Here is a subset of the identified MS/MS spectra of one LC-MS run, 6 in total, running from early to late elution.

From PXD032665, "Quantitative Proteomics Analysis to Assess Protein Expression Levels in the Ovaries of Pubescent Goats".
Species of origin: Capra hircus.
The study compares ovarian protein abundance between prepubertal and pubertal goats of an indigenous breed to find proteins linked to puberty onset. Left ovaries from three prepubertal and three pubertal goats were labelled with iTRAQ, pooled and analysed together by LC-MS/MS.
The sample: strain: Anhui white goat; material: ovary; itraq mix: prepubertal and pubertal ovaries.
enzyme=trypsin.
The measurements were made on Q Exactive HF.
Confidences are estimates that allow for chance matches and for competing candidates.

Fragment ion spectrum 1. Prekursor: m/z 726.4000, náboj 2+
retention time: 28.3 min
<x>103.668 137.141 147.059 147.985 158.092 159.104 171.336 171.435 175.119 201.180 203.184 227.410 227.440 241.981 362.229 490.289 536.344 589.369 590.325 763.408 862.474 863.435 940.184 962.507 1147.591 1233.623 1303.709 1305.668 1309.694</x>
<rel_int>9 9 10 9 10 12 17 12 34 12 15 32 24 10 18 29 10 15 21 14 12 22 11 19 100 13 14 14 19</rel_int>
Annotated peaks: y1 175.119; y6 590.325; y8 863.435; y9 962.507; b1 362.229; b2 490.289; b3 589.369; b4 763.408; b5 862.474; y1-NH3 158.092
Assignment: [iTRAQ8plex]-GQVC[Propionamide]VVTGASR
How sure: highly likely, 90%
Modifications: an iTRAQ 8-plex tag on the N-terminus and propionamide on C4
Explained intensity: 36%
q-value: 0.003
Neutral mass: 1450.785 Da

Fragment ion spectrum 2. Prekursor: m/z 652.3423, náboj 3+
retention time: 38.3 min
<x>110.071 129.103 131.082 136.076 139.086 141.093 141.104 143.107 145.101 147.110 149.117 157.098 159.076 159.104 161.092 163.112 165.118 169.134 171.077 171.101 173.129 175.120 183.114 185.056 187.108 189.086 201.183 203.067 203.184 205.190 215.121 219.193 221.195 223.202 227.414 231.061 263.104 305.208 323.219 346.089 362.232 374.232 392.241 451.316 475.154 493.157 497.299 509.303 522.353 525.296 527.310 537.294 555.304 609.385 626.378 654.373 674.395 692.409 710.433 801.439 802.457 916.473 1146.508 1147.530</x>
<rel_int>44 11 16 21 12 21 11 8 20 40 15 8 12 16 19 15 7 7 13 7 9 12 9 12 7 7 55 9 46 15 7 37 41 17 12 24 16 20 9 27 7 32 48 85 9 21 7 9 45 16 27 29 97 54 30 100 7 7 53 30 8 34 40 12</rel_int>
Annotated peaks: y1 451.316; y2 522.353; y3 609.385; y4 710.433; b1 392.241; b2 555.304; b3 654.373; b4 801.439; b5 916.473; b7 1146.508; b2-H2O 537.294; a2 527.310; a3 626.378; internal SA-CO 131.082; internal SA 159.076; internal TS-CO 161.092; internal TS-H2O 171.077; internal TS 189.086; internal DN[Deamidated]-CO 203.067; internal DN[Deamidated] 231.061; internal DN[Deamidated]D 346.089; internal FDN[Deamidated]D 493.157; imm. Y 136.076
Assignment: [iTRAQ8plex]-SYVFDN[Deamidated]DVTSAK[iTRAQ8plex]
How sure: highly likely, 90%
Modifications: an iTRAQ 8-plex tag on the N-terminus, deamidation on N6 and an iTRAQ 8-plex tag on K12
Explained intensity: 55%
Neutral mass: 1954.005 Da

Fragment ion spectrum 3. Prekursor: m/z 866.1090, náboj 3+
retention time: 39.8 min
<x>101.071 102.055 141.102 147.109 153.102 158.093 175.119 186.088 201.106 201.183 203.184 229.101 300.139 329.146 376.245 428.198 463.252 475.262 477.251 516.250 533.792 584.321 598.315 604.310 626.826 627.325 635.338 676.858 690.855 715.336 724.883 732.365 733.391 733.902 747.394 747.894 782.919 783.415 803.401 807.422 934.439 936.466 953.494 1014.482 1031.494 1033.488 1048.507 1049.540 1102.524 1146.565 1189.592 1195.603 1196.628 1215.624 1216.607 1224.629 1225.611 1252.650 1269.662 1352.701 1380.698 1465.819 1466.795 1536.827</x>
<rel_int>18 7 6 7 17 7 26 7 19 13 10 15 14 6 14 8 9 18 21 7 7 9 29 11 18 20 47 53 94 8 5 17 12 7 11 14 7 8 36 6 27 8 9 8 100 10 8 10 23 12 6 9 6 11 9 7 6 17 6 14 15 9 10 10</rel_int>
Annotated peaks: y1 175.119; y4 475.262; y5 604.310; y6 732.365; y7 803.401; y8 934.439; y9 1031.494; y9++ 516.250; y10 1102.524; y11 1215.624; b1 376.245; b5 953.494; b5++ 477.251; b6++ 533.792; b7 1195.603; b7++ 598.315; b8 1252.650; b8++ 626.826; b9 1380.698; b9++ 690.855; b10++ 747.394; b11++ 782.919; y1-NH3 158.093; y6-NH3 715.336; y9-NH3 1014.482; b4-NH3 807.422; b5-NH3 936.466; b6-NH3 1049.540; a9 1352.701; internal GQ 186.088; internal PM-CO 201.106; internal PM 229.101; internal APM 300.139; internal AQE 329.146; internal PMAQ 428.198; imm. Q 101.071; imm. E 102.055; b8++ isotope 627.325; b10++ isotope 747.894; b11++ isotope 783.415
Assignment: [iTRAQ8plex]-AYREELEGQLAPMAQETQAR with an M+1 precursor
How sure: almost certain, 99%
Modifications: an iTRAQ 8-plex tag on the N-terminus
Explained intensity: 71%
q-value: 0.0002
Neutral mass: 2595.305 Da (M+1 peak)

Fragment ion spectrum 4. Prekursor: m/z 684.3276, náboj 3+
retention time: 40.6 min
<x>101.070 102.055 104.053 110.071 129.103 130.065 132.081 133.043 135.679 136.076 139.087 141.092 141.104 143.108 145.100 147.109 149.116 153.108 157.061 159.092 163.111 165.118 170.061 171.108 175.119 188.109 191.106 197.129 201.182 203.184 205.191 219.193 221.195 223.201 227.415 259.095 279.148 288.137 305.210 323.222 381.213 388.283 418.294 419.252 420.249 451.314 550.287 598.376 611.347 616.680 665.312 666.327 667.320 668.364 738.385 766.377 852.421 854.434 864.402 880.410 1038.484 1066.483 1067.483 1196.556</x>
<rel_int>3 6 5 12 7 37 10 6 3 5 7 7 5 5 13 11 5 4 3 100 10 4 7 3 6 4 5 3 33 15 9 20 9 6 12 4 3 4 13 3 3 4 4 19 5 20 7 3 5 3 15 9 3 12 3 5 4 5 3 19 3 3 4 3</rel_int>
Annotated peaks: y1 451.314; y2 611.347; y3 668.364; y4 854.434; b1 419.252; b2 550.287; b3 665.312; b4 766.377; b5 880.410; b6 1066.483; a6 1038.484; imm. E 102.055; imm. M 104.053; imm. C(cam) 133.043; imm. W 159.092; cleaved tag 305.210; b6 isotope 1067.483
Assignment: [iTRAQ8plex]-NMDTNWEWGC[Carbamidomethyl]K[iTRAQ8plex] with an M+2 precursor
How sure: almost certain, 99%
Modifications: an iTRAQ 8-plex tag on the N-terminus, carbamidomethylation on C10 and an iTRAQ 8-plex tag on K11
Explained intensity: 42%
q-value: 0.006
Neutral mass: 2049.961 Da (M+2 peak)

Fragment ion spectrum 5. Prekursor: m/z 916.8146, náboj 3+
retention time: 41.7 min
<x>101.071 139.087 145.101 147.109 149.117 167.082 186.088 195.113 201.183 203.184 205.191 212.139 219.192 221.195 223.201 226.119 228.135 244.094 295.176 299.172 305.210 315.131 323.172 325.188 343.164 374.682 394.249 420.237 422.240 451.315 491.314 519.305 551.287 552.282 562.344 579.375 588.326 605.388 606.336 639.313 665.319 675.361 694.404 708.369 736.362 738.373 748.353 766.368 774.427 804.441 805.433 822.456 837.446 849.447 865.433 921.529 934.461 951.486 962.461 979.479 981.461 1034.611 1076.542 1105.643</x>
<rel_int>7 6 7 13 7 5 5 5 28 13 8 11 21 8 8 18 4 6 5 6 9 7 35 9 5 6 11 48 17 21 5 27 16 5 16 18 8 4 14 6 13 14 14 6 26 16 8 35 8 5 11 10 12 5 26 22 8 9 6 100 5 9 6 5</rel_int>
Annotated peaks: y1 451.315; y2 579.375; y3 694.404; y4 822.456; y5 921.529; y6 1034.611; y7 1105.643; b1 420.237; b2 519.305; b3 606.336; b4 766.368; b5 865.433; b6 979.479; b7 1076.542; y2-NH3 562.344; y4-NH3 805.433; b3-H2O 588.326; b4-H2O 748.353; b6-NH3 962.461; a2 491.314; a4 738.373; a5 837.446; a6 951.486; internal NA 186.088; internal PP 195.113; internal PQ 226.119; internal QV 228.135; internal EN 244.094; internal NAI 299.172; internal PPQ 323.172; internal PQV 325.188; internal PPQV 422.240; internal PPQVEN 665.319; imm. Q 101.071; cleaved tag 305.210
Assignment: [iTRAQ8plex]-DVSC[Carbamidomethyl]VNPPQVENAIVQN[Deamidated]QK[iTRAQ8plex]
How sure: almost certain, 99%
Modifications: an iTRAQ 8-plex tag on the N-terminus, carbamidomethylation on C4, deamidation on N17 and an iTRAQ 8-plex tag on K19
Explained intensity: 68%
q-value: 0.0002
Neutral mass: 2747.422 Da

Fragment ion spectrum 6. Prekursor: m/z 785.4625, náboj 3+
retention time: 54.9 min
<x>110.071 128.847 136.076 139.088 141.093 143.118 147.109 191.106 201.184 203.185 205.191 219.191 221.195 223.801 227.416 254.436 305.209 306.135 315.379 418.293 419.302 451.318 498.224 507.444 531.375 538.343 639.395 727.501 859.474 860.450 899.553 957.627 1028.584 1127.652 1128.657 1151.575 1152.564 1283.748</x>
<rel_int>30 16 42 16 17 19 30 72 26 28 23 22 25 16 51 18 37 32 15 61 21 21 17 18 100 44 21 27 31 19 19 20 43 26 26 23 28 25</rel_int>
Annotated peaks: y1 451.318; y2 538.343; y3 639.395; y5 859.474; y8 1128.657; b1 418.293; b2 531.375; b4 727.501; b6 899.553; b7 1028.584; b8 1127.652; b10 1283.748; imm. Y 136.076; cleaved tag 305.209
Assignment: [iTRAQ8plex]-ILPVGN[Deamidated]EVVGIVGYTSK[iTRAQ8plex]
How sure: almost certain, 98%
Modifications: an iTRAQ 8-plex tag on the N-terminus, deamidation on N6 and an iTRAQ 8-plex tag on K17
Explained intensity: 47%
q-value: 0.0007
Neutral mass: 2353.366 Da